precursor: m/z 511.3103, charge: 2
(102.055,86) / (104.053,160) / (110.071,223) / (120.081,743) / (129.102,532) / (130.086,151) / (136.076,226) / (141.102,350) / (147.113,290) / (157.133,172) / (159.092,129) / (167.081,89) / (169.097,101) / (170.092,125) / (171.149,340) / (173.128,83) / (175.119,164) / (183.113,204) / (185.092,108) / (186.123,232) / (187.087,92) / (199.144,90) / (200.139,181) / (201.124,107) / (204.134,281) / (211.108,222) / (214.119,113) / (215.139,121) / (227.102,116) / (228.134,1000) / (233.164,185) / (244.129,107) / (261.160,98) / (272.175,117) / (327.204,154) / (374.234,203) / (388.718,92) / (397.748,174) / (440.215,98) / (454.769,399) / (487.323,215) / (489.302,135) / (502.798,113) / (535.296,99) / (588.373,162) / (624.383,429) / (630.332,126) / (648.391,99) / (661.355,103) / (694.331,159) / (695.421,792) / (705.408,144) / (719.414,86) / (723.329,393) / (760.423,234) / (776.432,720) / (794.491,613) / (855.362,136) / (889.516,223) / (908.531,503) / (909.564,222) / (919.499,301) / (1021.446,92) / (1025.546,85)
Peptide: INVAHLGLGK [very strong]
Mods: none
Theoretical neutral mass: 1020.6080 Da
Error: -1.9 ppm
Share of listed intensity explained: 47%
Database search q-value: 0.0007
From protein: Large ribosomal subunit protein bL25 (rplY, A0A414LI98)
Location: 147-156
Termini: one end was not made by the enzyme
Stretches of unproven order: L6-G7
Ions assigned:
147.113	y_1+
204.134	y_2+
487.323	y_5+
624.383	y_6+
695.421	y_7+
794.491	y_8+
397.748	y_8++
908.531	y_9+
454.769	y_9++
228.134	b_2+
327.204	b_3+
535.296	b_5+
705.408	b_7+
129.102	y_1-H2O+
130.086	y_1-NH3+
186.123	y_2-H2O+
211.108	b_2-NH3+
200.139	a_2+
502.798	p-NH3++
214.119	int(NV)
110.071	imm. H

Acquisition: Protein cleavage by trypsin. MS2 spectra: HCD, acquired on Orbitrap Exploris 480.